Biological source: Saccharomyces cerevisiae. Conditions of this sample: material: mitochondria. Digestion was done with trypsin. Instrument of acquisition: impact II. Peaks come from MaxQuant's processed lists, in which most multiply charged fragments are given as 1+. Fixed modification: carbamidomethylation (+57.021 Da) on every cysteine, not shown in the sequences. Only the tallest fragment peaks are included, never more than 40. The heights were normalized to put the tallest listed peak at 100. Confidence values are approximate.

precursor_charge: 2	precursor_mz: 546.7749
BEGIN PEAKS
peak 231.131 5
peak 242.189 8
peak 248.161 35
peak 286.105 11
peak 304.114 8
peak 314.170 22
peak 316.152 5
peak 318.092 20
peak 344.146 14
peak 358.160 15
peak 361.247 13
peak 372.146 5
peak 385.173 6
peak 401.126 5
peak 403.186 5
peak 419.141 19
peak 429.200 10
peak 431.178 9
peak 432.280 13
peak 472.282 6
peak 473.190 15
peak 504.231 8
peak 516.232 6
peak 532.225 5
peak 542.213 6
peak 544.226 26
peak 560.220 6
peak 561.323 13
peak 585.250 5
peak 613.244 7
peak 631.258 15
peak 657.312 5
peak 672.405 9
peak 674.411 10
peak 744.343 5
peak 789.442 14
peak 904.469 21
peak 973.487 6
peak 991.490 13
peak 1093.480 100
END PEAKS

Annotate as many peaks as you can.
248.161,y2 +KT
361.247,y3 +L
432.280,y4 +A
561.323,y5 +E
674.411,y6 +I
789.442,y7 +D
904.469,y8 +D
991.490,y9 +S
304.114,b3 +TSD
419.141,b4 +D
532.225,b5 +I
973.487,b9
231.131,y2-NH3
286.105,b3-H2O
401.126,b4-H2O
504.231,a5
314.170,int(IEA)
318.092,int(SDD)
344.146,int(DDI)
358.160,int(DIE)
429.200,int(DIEA)
431.178,int(SDDI)
473.190,int(DDIE)

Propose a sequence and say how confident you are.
{"TSDDIEALKT": 0.99}

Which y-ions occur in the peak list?
y2, y3, y4, y5, y6, y7, y8 and y9.